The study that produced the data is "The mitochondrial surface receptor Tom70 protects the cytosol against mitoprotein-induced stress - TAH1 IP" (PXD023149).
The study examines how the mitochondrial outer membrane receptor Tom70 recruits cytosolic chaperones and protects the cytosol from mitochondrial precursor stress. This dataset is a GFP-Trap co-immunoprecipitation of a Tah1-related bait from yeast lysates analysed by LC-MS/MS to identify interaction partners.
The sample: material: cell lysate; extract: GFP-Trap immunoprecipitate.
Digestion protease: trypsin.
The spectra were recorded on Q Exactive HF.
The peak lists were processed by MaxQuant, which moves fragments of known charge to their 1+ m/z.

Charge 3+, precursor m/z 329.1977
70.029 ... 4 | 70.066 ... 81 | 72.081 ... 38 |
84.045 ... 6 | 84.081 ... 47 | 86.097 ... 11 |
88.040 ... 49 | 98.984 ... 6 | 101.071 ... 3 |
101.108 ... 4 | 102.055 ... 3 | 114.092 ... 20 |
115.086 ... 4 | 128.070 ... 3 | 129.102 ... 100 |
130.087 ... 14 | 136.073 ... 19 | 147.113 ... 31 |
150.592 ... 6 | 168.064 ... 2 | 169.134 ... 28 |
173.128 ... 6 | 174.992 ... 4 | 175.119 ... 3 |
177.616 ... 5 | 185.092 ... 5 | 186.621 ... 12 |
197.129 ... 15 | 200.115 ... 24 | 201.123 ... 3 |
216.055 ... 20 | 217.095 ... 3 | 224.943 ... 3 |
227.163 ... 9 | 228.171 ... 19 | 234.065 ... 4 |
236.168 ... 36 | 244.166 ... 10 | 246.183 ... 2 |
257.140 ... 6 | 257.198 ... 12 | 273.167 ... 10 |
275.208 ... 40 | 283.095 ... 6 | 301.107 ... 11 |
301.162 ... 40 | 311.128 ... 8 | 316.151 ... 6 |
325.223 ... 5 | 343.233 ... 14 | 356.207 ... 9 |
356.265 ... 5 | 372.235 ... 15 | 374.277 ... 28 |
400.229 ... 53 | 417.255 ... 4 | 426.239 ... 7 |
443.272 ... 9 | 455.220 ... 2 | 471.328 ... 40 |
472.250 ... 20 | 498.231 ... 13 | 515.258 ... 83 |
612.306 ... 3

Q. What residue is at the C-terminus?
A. Lysine (K)

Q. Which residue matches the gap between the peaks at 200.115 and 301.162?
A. Taking the difference yields 101.047, in agreement with threonine (T), residue mass 101.048.

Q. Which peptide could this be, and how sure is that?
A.
1) [Carbamyl]-RTVDPVKK | 85%
2) none of these | 15%

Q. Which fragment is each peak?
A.
70.07 imm. P
72.08 imm. V
84.08 imm. K-NH3
88.04 imm. D
101.11 imm. K
129.10 y1-H2O
130.09 y1-NH3
147.11 y1
169.13 int. PV-CO
173.13 int. TV-CO
197.13 int. PV
200.12 b1
201.12 int. TV
228.17 int. VK
236.17 y4²⁺
257.20 y2-H2O
273.17 a2
275.21 y2
301.16 b2
316.15 int. TVD
325.22 int. PVK
356.27 y3-H2O
372.24 a3
374.28 y3
400.23 b3
471.33 y4
498.23 b4-NH3
515.26 b4
612.31 b5